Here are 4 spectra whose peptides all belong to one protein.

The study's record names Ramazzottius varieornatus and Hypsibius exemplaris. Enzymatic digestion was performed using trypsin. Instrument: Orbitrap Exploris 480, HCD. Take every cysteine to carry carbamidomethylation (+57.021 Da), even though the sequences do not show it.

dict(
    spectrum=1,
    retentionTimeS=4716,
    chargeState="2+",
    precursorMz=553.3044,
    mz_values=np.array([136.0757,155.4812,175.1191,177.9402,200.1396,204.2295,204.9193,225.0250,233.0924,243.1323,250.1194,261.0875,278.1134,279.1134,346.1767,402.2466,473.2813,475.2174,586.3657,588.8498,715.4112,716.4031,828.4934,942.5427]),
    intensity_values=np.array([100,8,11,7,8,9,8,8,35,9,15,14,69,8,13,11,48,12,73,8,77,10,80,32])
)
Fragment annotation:
ion	m/z
y(1)+	175.1191
y(3)+	402.2466
y(4)+	473.2813
y(5)+	586.3657
y(6)+	715.4112
y(7)+	828.4934
y(8)+	942.5427
b(2)+	278.1134
b(2)-NH3+	261.0875
a(2)+	250.1194
int. LE	243.1323
Imm-Y	136.0757
Potential peptides:
- YNLEIANLR: 0.99

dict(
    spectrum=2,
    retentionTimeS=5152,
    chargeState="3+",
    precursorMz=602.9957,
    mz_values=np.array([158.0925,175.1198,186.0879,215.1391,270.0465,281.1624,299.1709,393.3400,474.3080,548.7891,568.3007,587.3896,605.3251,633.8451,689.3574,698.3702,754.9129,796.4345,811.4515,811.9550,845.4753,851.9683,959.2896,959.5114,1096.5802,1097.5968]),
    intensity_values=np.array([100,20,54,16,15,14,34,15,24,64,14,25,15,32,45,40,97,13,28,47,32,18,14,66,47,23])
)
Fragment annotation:
ion	m/z
y(1)+	175.1198
y(4)+	474.3080
y(5)+	587.3896
y(7)+	845.4753
y(8)+	959.5114
y(9)+	1096.5802
y(9)++	548.7891
y(10)++	605.3251
y(11)++	633.8451
y(12)++	698.3702
y(13)++	754.9129
y(14)++	811.4515
b(2)+	186.0879
b(3)+	299.1709
y(12)-H2O++	689.3574
b(3)-H2O+	281.1624
a(2)+	158.0925
y(14)++ iso1	811.9550
Potential peptides:
- NALLEGIHNEEIVSLR: 0.99

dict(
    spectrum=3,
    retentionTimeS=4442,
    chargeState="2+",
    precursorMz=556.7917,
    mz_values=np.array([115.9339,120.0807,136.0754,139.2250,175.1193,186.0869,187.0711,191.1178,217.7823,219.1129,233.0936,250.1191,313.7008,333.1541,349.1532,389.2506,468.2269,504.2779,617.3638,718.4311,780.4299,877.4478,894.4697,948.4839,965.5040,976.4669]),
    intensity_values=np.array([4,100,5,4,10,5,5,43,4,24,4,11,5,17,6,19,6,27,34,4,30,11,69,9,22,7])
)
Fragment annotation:
ion	m/z
y(1)+	175.1193
y(3)+	389.2506
y(4)+	504.2779
y(5)+	617.3638
y(6)+	780.4299
y(7)+	894.4697
y(8)+	965.5040
b(2)+	219.1129
b(3)+	333.1541
y(7)-NH3+	877.4478
y(8)-NH3+	948.4839
a(2)+	191.1178
int. AN	186.0869
int. ANY	349.1532
Imm-F	120.0807
Imm-Y	136.0754
Potential peptides:
- FANYIDTIR: 0.99

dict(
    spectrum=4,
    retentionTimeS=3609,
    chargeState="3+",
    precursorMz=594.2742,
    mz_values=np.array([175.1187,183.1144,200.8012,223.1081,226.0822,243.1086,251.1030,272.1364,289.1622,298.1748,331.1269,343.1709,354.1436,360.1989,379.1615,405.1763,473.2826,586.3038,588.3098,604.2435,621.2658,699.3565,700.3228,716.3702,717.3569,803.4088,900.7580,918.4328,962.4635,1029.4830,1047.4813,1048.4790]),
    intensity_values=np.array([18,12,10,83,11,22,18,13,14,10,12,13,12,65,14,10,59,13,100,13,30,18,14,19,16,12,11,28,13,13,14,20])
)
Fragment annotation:
ion	m/z
y(1)+	175.1187
y(2)+	289.1622
y(3)+	360.1989
y(4)+	473.2826
y(5)+	588.3098
y(6)+	716.3702
y(7)+	803.4088
y(8)+	918.4328
y(9)+	1047.4813
b(2)+	251.1030
b(3)+	379.1615
b(5)+	621.2658
y(2)-NH3+	272.1364
y(3)-NH3+	343.1709
b(5)-NH3+	604.2435
a(2)+	223.1081
int. QN	243.1086
int. DSQ	331.1269
Potential peptides:
- SYQNQLEDSQDLANR: 0.99

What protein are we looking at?
Lamin-2 (A0A125S9M5, Hypsibius exemplaris).

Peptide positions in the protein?
FANYIDTIR (92-100), YNLEIANLR (131-139), NALLEGIHNEEIVSLR (250-265), SYQNQLEDSQDLANR (312-326).

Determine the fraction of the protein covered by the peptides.
Of the 614 residues in the protein, the peptides cover 49, or 8%.